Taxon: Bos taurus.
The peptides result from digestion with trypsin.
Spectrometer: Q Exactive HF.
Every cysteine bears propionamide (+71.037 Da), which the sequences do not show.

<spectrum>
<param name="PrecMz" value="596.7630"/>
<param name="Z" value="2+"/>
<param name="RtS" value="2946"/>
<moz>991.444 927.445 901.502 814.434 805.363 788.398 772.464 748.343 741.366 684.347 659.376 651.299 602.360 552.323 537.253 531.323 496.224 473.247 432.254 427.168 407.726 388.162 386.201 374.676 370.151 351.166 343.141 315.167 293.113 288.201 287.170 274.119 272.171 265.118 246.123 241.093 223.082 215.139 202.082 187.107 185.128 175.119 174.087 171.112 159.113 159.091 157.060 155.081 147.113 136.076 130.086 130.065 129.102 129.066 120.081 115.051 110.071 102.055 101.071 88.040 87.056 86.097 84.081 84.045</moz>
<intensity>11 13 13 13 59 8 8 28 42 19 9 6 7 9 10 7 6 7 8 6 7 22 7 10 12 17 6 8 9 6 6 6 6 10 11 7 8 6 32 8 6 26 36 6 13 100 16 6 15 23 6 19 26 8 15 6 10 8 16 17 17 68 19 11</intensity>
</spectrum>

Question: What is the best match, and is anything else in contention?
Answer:
1) NSWGPNWGM[Oxidation]K [0.99]

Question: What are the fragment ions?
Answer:
* 84.081 = imm. K-NH3
* 87.056 = a1
* 129.102 = y1-H2O
* 130.086 = y1-NH3
* 147.113 = y1
* 159.091 = imm. W
* 174.087 = a2
* 202.082 = b2
* 287.170 = y3-CH4SO
* 351.166 = y3
* 370.151 = b3-H2O
* 374.676 = y6^2
* 388.162 = b3
* 427.168 = b4-H2O
* 473.247 = y4-CH4SO
* 496.224 = y8^2
* 537.253 = y4
* 651.299 = y5
* 684.347 = y6-CH4SO
* 741.366 = y7-CH4SO
* 748.343 = y6
* 805.363 = y7
* 927.445 = y8-CH4SO
* 991.444 = y8

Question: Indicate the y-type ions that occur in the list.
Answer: y1, y3, y4, y5, y6, y7 and y8.